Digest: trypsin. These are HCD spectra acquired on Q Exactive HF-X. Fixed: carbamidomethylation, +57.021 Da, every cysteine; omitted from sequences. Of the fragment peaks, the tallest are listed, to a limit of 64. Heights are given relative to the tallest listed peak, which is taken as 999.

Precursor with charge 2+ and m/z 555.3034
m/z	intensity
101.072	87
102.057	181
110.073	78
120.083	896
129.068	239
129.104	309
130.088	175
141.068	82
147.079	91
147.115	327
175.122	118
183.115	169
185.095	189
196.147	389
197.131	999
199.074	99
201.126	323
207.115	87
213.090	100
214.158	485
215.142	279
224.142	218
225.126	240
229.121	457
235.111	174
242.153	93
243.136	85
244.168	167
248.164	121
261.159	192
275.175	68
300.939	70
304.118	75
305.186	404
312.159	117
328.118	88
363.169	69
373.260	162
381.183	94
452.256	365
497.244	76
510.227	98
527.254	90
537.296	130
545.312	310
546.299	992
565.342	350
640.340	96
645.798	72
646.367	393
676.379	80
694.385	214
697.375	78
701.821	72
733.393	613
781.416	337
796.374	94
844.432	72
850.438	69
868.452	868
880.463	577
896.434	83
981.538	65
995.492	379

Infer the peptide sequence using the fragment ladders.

The precursor ion (m/z 555.3034, charge 2+) has a neutral mass of 1108.592 Da.

y ladder as read from the C-terminus, with water plus a proton (19.018) as the base:
y1 147.115: +128.097 = K
y2 248.164: +101.049 = T
y3 305.186: +57.022 = G
y4 452.256: +147.070 = F
y5 565.342: +113.086 = L/I
y6 694.385: +129.043 = E
y7 781.416: +87.031 = S
y8 868.452: +87.036 = S
y9 981.538: +113.086 = L/I
From the final y ion to the whole peptide (MH+): 128.06 = Q

Matched to QLSSELFGTK, 1108.576 Da calc. The mass differences alone cannot distinguish L from I.

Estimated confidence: 99%
Fragment ions:
147.12 → y1
248.16 → y2
305.19 → y3
452.26 → y4
565.34 → y5
694.39 → y6
781.42 → y7
868.45 → y8
981.54 → y9
242.15 → b2
129.10 → y1-H2O
130.09 → y1-NH3
676.38 → y6-H2O
850.44 → y8-H2O
224.14 → b2-H2O
225.13 → b2-NH3
312.16 → b3-NH3
527.25 → b5-H2O
640.34 → b6-H2O
844.43 → b8-H2O
101.07 → a1
214.16 → a2
546.30 → parent-H2O²⁺
183.12 → internal LS-H2O
201.13 → internal LS
215.14 → internal EL-CO
243.14 → internal EL
304.12 → internal SSE
102.06 → Imm-E
120.08 → Imm-F
Looks chimeric with: IDFSTGDVVR, charge 2, m/z 554.79; its peaks: y1 175.12, b2 229.12, y3 373.26, y5 545.31, y7 733.39, y8 880.46, y9 995.49